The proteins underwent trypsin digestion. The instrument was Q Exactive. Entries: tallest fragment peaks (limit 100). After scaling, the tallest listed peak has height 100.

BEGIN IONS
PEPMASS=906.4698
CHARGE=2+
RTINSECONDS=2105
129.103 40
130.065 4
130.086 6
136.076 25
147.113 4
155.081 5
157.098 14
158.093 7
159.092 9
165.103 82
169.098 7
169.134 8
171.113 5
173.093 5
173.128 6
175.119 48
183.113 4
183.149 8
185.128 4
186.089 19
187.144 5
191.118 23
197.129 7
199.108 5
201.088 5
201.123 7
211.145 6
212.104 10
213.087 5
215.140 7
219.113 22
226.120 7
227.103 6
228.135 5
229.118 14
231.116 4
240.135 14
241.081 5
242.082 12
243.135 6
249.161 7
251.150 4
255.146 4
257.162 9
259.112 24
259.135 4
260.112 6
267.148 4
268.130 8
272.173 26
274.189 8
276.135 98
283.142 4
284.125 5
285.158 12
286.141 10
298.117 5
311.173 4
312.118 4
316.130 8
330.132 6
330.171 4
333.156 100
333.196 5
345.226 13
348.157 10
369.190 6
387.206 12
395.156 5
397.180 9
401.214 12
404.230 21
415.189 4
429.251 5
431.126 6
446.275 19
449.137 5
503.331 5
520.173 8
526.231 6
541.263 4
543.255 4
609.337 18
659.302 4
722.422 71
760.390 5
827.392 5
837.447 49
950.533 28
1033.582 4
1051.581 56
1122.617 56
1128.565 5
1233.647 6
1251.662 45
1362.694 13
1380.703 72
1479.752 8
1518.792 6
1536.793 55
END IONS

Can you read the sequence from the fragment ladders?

The 2+ precursor ion, m/z 906.4698, has neutral mass 1810.925 Da.

y series, read from the C-terminus, beginning at water plus a proton (19.018):
y1 175.119: +156.101 = R
y2 274.189: +99.070 = V
y3 345.226: +71.037 = A
y4 446.275: +101.049 = T
y5 609.337: +163.062 = Y
y6 722.422: +113.085 = L/I
y7 837.447: +115.025 = D
y8 950.533: +113.086 = L/I
y9 1051.581: +101.048 = T
y10 1122.617: +71.036 = A
y11 1251.662: +129.045 = E
y12 1380.703: +129.041 = E
y? 1536.793: +156.090 = possibly R, or G + V
Remainder from the last y ion to MH+: 275.14 = possibly F + Q, or K + M(+15.99)

b ladder, read from the N-terminal end, beginning with a proton (1.007):
b2 276.135: +275.128 = possibly F + Q, or K + M(+15.99)
b3 333.156: +57.021 = G

The complement of y 1380.703 lies 99.08 from b 333.156: V

The steps fix [gap 275.128]GVEEATLDLYTAVR, where a mass stands for residues that they leave open. L is written for L/I.

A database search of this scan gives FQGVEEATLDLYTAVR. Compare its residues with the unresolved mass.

FQ accounts for the 275.128 gap (calc. 275.127).
Total: 1810.910 Da calculated, 1810.925 Da from the precursor.

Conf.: very high, 99%
Ions assigned:
- 333.156: b3
- 276.135: b2
- 1380.703: y12
- 722.422: y6
- 1051.581: y9
- 1122.617: y10
- 1536.793: y14
- 837.447: y7
- 175.119: y1
- 1251.662: y11
- 129.103: internal GV-CO
- 950.533: y8
- 136.076: Y immonium
- 446.275: y4
- 186.089: internal QG
- 609.337: y5
- 229.118: internal VE
- 157.098: internal GV
- 1362.694: y12-H2O
- 345.226: y3
- 285.158: internal QGV
- 286.141: internal GVE
- 257.162: y2-NH3
- 316.130: b3-NH3
- 268.130: internal GVE-H2O
- 274.189: y2
- 201.123: internal VE-CO
- 215.140: internal TL
- 158.093: y1-NH3
- 197.129: internal TL-H2O
- 1518.792: y14-H2O
- 330.132: internal EEA
- 1233.647: y11-H2O
- 155.081: internal AT-H2O
- 173.093: internal AT
- 171.113: internal AV
- 760.390: y14-NH3++
- 201.088: internal EA
- 429.251: y4-NH3
- 187.144: internal TL-CO
- 312.118: internal EEA-H2O
- 543.255: b5-H2O